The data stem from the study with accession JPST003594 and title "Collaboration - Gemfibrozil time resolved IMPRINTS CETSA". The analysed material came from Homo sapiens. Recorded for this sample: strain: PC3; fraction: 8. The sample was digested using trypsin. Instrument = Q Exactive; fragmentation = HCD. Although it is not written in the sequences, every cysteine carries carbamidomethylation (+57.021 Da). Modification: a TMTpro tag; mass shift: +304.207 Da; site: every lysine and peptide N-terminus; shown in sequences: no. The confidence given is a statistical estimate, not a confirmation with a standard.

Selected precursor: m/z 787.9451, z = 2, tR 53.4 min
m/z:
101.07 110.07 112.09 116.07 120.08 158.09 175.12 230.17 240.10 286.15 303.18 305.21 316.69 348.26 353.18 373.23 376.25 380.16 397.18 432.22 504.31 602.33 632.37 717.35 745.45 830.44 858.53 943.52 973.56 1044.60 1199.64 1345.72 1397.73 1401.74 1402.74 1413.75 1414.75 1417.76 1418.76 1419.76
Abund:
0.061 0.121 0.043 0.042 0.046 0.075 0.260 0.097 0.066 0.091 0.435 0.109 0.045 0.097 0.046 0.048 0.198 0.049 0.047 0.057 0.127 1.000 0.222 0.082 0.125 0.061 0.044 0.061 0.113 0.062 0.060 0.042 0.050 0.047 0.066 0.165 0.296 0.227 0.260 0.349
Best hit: AQQLLDAVEQR - 99%
Modified residues: only the fixed ones | Theoretical neutral mass: 1573.8749 Da | Precursor mass error: +0.5 ppm | Backbone bonds with an ion: 10 of 10 | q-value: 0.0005 | Source protein: Uncharacterized protein C1orf122 (C1orf122, Q6ZSJ8) | Neutral mass: 1573.876 Da | Order not fixed by the main ion series: none
Peak identities: [(101.07, "immonium Q"), (112.09, "immonium R-NH3"), (158.09, "y1-NH3"), (175.12, "y1"), (286.15, "y2-NH3"), (303.18, "y2"), (305.21, "intact tag"), (348.26, "a1"), (376.25, "b1"), (432.22, "y3"), (504.31, "b2"), (602.33, "y5"), (632.37, "b3"), (717.35, "y6"), (745.45, "b4"), (830.44, "y7"), (858.53, "b5"), (943.52, "y8"), (973.56, "b6"), (1044.60, "b7"), (1199.64, "y10")]